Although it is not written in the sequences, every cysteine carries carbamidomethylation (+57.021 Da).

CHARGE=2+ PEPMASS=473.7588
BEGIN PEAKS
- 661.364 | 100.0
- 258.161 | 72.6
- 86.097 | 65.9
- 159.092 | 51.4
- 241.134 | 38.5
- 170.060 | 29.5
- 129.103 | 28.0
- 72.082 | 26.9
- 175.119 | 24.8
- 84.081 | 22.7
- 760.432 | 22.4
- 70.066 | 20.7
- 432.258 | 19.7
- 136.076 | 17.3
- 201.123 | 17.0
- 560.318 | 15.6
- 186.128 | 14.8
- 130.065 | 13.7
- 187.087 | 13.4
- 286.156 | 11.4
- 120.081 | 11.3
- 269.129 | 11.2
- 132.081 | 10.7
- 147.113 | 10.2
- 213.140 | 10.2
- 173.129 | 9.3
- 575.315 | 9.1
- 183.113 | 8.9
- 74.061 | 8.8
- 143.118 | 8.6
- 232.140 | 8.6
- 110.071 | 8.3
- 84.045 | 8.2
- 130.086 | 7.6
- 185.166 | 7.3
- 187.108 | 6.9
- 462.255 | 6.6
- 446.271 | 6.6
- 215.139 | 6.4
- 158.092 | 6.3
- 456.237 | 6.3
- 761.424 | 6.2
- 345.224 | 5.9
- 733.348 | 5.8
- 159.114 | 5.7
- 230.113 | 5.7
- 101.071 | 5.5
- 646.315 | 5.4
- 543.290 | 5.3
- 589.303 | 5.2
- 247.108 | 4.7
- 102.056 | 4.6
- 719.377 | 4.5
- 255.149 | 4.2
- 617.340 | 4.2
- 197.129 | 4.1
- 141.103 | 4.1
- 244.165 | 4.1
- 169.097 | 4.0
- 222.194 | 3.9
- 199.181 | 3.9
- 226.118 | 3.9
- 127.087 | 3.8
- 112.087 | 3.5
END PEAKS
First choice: WVTQSIGR (99%)
Mods: none; Formula: C42H67N13O12; Calculated mass: 945.5032 Da; Matched intensity: 55%; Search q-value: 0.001; From protein: ethanolamine-phosphate cytidylyltransferase (BJF96_g3845, A0A2J8DHJ8); Protein's organism: Verticillium dahliae; Residues the ladder does not order: none
Interpreted peaks:
BEGIN PEAKS
- 661.364 | 100.0 y6
- 258.161 | 72.6 a2
- 86.097 | 65.9 imm L/I
- 159.092 | 51.4 imm W
- 241.134 | 38.5 ?
- 170.060 | 29.5 ?
- 129.103 | 28.0 ?
- 72.082 | 26.9 imm V
- 175.119 | 24.8 y1
- 84.081 | 22.7 ?
- 760.432 | 22.4 y7
- 70.066 | 20.7 ?
- 432.258 | 19.7 y4
- 136.076 | 17.3 ?
- 201.123 | 17.0 internal VT
- 560.318 | 15.6 y5
- 186.128 | 14.8 ?
- 130.065 | 13.7 ?
- 187.087 | 13.4 ?
- 286.156 | 11.4 b2
- 120.081 | 11.3 ?
- 269.129 | 11.2 ?
- 132.081 | 10.7 ?
- 147.113 | 10.2 ?
- 213.140 | 10.2 ?
- 173.129 | 9.3 internal VT-CO
- 575.315 | 9.1 ?
- 183.113 | 8.9 internal VT-H2O
- 74.061 | 8.8 imm T
- 143.118 | 8.6 ?
- 232.140 | 8.6 y2
- 110.071 | 8.3 ?
- 84.045 | 8.2 imm Q-NH3
- 130.086 | 7.6 ?
- 185.166 | 7.3 ?
- 187.108 | 6.9 ?
- 462.255 | 6.6 ?
- 446.271 | 6.6 ?
- 215.139 | 6.4 ?
- 158.092 | 6.3 y1-NH3
- 456.237 | 6.3 ?
- 761.424 | 6.2 ?
- 345.224 | 5.9 y3
- 733.348 | 5.8 ?
- 159.114 | 5.7 ?
- 230.113 | 5.7 internal TQ
- 101.071 | 5.5 imm Q
- 646.315 | 5.4 ?
- 543.290 | 5.3 y5-NH3
- 589.303 | 5.2 ?
- 247.108 | 4.7 ?
- 102.056 | 4.6 ?
- 719.377 | 4.5 ?
- 255.149 | 4.2 ?
- 617.340 | 4.2 ?
- 197.129 | 4.1 ?
- 141.103 | 4.1 ?
- 244.165 | 4.1 ?
- 169.097 | 4.0 ?
- 222.194 | 3.9 ?
- 199.181 | 3.9 ?
- 226.118 | 3.9 ?
- 127.087 | 3.8 ?
- 112.087 | 3.5 imm R-NH3
END PEAKS

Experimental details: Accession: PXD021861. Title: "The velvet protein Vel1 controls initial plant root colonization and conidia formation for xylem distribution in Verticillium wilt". Origin (species): Verticillium dahliae JR2. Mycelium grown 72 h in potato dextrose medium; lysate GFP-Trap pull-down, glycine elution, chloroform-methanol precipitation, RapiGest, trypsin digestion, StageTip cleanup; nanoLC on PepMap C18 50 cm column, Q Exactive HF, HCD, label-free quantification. Recorded for this sample: strain: JR2; material: mycelium; medium: potato dextrose medium; time: 72 h growth; extract: GFP-Trap affinity pull-down. Peptides were produced with trypsin as the protease. The instrument was Q Exactive HF. Charge deconvolution was applied to those fragments whose charge was readable.